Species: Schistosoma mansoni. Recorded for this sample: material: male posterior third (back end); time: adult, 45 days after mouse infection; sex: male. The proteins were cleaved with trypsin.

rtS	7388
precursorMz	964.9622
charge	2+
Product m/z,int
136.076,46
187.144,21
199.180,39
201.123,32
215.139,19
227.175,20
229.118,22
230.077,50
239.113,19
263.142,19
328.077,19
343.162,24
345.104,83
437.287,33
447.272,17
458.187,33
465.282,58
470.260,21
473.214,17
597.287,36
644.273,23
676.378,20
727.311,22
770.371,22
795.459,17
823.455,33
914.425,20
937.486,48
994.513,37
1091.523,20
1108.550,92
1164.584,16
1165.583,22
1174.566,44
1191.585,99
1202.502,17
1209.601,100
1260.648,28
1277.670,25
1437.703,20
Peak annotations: 136.076 (imm Y) | 343.162 (b3)
Sequence: NIDHTTHNTTYNQIEK
Probability: 60%
Other candidates: anything else, 40%